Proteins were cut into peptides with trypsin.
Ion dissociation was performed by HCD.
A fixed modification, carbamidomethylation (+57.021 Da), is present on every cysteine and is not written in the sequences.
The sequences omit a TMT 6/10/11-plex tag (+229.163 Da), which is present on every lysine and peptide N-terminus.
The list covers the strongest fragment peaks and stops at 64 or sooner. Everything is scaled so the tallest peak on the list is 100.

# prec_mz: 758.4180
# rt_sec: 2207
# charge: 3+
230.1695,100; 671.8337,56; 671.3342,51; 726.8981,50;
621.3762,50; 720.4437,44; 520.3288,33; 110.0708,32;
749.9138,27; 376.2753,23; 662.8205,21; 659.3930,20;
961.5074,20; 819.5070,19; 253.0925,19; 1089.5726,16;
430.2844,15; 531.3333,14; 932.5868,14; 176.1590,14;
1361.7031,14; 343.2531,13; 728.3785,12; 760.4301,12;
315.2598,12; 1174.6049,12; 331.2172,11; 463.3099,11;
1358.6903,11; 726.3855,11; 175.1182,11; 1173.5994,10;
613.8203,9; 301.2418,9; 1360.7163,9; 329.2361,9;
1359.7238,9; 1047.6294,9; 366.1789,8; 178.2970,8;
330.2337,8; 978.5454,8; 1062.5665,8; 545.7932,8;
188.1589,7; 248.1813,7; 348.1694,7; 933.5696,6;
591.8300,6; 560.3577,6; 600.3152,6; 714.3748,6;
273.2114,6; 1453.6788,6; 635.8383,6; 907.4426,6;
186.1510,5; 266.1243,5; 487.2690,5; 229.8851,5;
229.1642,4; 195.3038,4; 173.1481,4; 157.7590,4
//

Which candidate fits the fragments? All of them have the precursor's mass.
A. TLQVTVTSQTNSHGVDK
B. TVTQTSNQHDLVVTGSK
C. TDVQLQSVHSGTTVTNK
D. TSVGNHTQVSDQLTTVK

TVTQTSNQHDLVVTGSK, listed as B. Ion matches (b and y): 2 for A, 17 for B, 3 for C and 2 for D.

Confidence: very high
Explained peaks: imm(H) at 110.0708; whole tag at 230.1695; int(HD) at 253.0925; int(QH) at 266.1243; b1 at 331.2172; int(HDL) at 366.1789; y1 at 376.2753; b2 at 430.2844; y2 at 463.3099; y3 at 520.3288; b3 at 531.3333; b9^2+ at 613.8203; y4 at 621.3762; b4 at 659.3930; b10-NH3^2+ at 662.8205; b10^2+ at 671.3342; b10^2+ M+1 at 671.8337; y5 at 720.4437; b5 at 760.4301; y6 at 819.5070; y7 at 932.5868; b7 at 961.5074; y8 at 1047.6294; b8 at 1089.5726